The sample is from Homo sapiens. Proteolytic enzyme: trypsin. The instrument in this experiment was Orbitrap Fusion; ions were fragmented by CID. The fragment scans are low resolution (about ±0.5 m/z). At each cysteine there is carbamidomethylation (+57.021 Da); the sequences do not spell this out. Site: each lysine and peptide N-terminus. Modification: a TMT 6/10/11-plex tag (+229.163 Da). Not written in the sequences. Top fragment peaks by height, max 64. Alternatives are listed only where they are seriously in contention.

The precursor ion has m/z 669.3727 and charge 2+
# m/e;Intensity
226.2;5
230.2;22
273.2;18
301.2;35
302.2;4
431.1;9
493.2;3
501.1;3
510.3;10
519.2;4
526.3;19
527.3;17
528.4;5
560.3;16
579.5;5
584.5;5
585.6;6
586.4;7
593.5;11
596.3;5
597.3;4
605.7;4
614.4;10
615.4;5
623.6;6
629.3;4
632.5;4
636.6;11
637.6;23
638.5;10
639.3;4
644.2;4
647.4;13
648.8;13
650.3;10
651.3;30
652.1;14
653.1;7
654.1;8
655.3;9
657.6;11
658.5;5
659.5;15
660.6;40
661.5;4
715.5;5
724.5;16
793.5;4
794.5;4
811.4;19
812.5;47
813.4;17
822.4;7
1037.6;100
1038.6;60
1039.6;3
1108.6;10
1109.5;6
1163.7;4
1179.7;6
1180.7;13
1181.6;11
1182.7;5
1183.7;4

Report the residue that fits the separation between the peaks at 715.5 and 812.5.
The peaks are 97.0 apart, matching proline (P) with residue mass 97.1.

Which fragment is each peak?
[(273.2, "a1"), (301.2, "b1"), (510.3, "y5-17 or y10-18^2"), (519.2, "y10^2"), (526.3, "b3"), (527.3, "y5"), (528.4, "y5+i"), (596.3, "y6-18"), (614.4, "y6"), (660.6, "p-18^2"), (715.5, "y7"), (724.5, "b5"), (793.5, "b6-18"), (811.4, "b6"), (812.5, "y8"), (813.4, "y8+i"), (1037.6, "y10"), (1038.6, "y10+i"), (1163.7, "b10")]

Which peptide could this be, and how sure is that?
* APQPTSPPASR | secure

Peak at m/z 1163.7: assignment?
m/z 1163.7 is labelled b10, which refers to the first 10 residues (APQPTSPPAS), charge 1+.